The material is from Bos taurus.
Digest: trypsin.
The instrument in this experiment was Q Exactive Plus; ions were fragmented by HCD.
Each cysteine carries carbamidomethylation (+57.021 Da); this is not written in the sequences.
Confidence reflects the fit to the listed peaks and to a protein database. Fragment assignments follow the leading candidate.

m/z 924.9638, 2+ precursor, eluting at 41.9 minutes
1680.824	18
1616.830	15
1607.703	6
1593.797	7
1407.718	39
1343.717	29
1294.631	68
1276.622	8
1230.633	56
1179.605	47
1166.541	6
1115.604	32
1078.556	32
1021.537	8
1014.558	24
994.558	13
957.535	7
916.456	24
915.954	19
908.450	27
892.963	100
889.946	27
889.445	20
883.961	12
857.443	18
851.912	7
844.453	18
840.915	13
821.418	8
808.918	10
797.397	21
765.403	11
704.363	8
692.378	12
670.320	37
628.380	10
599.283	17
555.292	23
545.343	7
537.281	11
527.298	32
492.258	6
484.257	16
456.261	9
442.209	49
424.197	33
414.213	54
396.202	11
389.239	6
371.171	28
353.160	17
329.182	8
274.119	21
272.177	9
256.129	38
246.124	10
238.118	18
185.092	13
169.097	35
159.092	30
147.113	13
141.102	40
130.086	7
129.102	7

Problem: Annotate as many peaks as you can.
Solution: {"prec-CH4SO++": 892.963, "y_11": 1294.631, "y_11-CH4SO": 1230.633, "a_4": 414.213, "b_4": 442.209, "y_10": 1179.605, "a_2": 141.102, "y_12": 1407.718, "b_3": 256.129, "b_6": 670.320, "b_2": 169.097, "b_4-H2O": 424.197, "y_10-CH4SO": 1115.604, "y_9": 1078.556, "a_5": 527.298, "imm. W": 159.092, "y_12-CH4SO": 1343.717, "int(PSW)": 371.171, "y_7": 908.450, "y_15++ isotope": 889.946, "y_9-CH4SO": 1014.558, "prec-NH3++": 916.456, "b_5": 555.292, "int(SW)": 274.119, "y_13++": 797.397, "y_15++": 889.445, "prec-H2O++": 915.954, "y_7-CH4SO": 844.453, "y_14": 1680.824, "y_15-CH4SO++": 857.443, "b_3-H2O": 238.118, "int(PSWID)": 599.283, "int(PSW-H2O)": 353.160, "int(PSWI)": 484.257, "y_14-CH4SO": 1616.830, "y_14++": 840.915, "y_1": 147.113, "int(PS)": 185.092, "y_5": 692.378, "y_13-CH4SO++": 765.403, "b_5-H2O": 537.281, "y_14-CH4SO++": 808.918, "y_5-CH4SO": 628.380, "int(SW-CO)": 246.124, "y_11-H2O": 1276.622, "y_8": 1021.537, "y_6": 821.418, "y_12++": 704.363, "y_1-NH3": 130.086, "b_15++": 851.912, "y_13": 1593.797, "y_1-H2O": 129.102, "y_4": 545.343, "y_8-CH4SO": 957.535, "y_3": 389.239}

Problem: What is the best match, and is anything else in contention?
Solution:
1. APSWIDTGLSEM(ox)RLEK (very strong, 99%)

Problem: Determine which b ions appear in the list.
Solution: b2, b3, b4, b5, b6 and b15.

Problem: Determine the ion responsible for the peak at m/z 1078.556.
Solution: m/z 1078.556, ion y_9, the last 9 residues (GLSEMRLEK), charge 1+.

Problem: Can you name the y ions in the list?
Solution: y1, y3, y4, y5, y6, y7, y8, y9, y10, y11, y12, y13, y14 and y15.